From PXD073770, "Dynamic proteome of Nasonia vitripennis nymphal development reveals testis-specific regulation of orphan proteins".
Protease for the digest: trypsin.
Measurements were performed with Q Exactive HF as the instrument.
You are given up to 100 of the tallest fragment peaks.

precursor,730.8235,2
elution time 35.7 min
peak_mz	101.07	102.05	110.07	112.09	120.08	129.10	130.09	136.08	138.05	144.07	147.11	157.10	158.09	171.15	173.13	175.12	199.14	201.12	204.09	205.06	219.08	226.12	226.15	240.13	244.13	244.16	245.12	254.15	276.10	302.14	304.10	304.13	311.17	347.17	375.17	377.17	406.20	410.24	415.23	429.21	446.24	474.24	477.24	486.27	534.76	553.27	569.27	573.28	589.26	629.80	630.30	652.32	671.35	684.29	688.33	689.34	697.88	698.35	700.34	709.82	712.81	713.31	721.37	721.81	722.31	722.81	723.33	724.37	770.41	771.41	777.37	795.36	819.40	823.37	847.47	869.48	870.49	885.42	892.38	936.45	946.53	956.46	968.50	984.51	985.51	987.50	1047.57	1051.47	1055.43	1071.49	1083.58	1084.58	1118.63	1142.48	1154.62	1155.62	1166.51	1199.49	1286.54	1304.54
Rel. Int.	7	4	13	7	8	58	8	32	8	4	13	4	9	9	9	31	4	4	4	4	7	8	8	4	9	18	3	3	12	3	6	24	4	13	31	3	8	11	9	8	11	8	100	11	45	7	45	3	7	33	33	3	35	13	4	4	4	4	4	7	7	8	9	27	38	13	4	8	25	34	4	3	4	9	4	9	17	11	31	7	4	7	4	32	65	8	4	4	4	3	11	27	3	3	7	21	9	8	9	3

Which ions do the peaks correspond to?
- 175.12: y1 +R
- 406.20: y4 +SGS
- 569.27: y5 +Y
- 684.29: y6 +D
- 477.24: y8++ +LR
- 534.76: y9++ +D
- 892.38: b8
- 1055.43: b9 +Y
- 1142.48: b10 +S
- 1199.49: b11 +G
- 1286.54: b12 +S
- 158.09: y1-NH3
- 245.12: y2-NH3
- 302.14: y3-NH3
- 823.37: y7-NH3
- 936.45: y8-NH3
- 1051.47: y9-NH3
- 1166.51: y10-NH3
- 721.81: precursor-H2O++
- 722.31: precursor-NH3++
- 112.09: Imm-R-NH3
- 136.08: Imm-Y

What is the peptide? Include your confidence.
GGYDDLRDYSGSR 99%
Further peaks fit a co-eluting peptide: VGM(+15.99)AVDVVGQAGNPK [z=2] - y1 147.11, b2 157.10, y2 244.16, b3 304.13, b4 375.17, y4 415.23, b5 474.24, y5 486.27, b6 589.26, y7 671.35, b7 688.33, y8 770.41, y9 869.48, y10 984.51, y11 1083.58, y12 1154.62